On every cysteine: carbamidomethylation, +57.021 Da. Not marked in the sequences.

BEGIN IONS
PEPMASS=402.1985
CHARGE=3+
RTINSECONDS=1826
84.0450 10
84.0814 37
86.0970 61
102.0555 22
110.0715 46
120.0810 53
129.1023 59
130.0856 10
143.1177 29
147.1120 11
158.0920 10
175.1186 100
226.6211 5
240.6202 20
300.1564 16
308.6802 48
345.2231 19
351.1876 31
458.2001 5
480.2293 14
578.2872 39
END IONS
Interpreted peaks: 84.0450 immonium E-H2O; 102.0555 immonium E; 110.0715 immonium H; 120.0810 immonium F; 158.0920 y1-NH3; 175.1186 y1; 240.6202 b4^2; 351.1876 b3; 480.2293 b4; 578.2872 y6
ID: RGHEFGSTTGR
Confidence: highly likely, 90%
Calculated monoisotopic mass: 1203.5745 Da
Explained intensity: 53%
Backbone bonds with an ion: 4 of 10
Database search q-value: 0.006
Protein match: Adenylosuccinate synthetase (purA, Q88DD8)
Organism: Pseudomonas putida
Residues the ladder does not order: R1-H3, G6-G10

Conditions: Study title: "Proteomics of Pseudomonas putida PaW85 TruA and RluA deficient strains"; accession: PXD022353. Origin (species): Pseudomonas putida KT2440. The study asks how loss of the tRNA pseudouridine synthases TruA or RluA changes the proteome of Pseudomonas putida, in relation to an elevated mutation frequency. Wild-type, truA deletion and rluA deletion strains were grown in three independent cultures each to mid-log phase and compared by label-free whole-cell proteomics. Sample conditions: strain: PaW85 (KT2440 isogenic); material: whole cells; genotype: rluA deletion; medium: M9 glucose + casamino acids; time: mid-log phase. Digestion of the proteins employed trypsin. Spectra were acquired on LTQ Orbitrap XL.